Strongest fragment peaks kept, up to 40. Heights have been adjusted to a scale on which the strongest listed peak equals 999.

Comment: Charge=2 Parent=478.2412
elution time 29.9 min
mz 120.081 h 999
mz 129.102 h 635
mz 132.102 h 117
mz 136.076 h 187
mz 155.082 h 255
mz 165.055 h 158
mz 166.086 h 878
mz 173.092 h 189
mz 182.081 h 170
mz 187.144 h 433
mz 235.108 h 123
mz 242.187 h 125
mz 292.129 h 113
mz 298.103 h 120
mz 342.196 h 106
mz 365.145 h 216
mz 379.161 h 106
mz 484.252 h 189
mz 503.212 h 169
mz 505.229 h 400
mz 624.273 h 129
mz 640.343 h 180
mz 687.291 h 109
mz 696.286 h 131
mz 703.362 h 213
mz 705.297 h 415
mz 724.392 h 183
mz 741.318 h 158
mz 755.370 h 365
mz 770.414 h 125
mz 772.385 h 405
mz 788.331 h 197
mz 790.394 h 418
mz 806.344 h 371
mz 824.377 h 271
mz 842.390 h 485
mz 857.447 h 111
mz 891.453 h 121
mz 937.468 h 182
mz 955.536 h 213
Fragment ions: 166.086 y1 +F | 842.390 y8 | 242.187 b2 +IK | 703.362 b7 | 790.394 b8 +S | 235.108 y2-H2O | 292.129 y3-H2O | 379.161 y4-H2O | 696.286 y7-H2O | 824.377 y8-H2O | 772.385 b8-H2O | 120.081 imm. F
Sequences that fit:
  IKSETSGSF	0.98
PTMs: none | Molecular formula: C41H66N10O16 | Precursor error: +2.1 ppm | Share of listed intensity explained: 41% | Bond coverage: 4 of 8 | From protein: Annexin A4 (ANXA4, P09525) | Residues: 224-232 | Observed mass: 954.468 Da

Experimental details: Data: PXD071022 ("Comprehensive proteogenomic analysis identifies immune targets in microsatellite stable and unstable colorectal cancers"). This one is from Homo sapiens. Recorded for this sample: material: primary tumor tissue (colon); clinical group: colorectal adenocarcinoma; extract: HLA class I peptides (W6/32 immunoprecipitation). The peptides were measured without protease digestion. The experiment used Orbitrap Ascend as its mass spectrometer.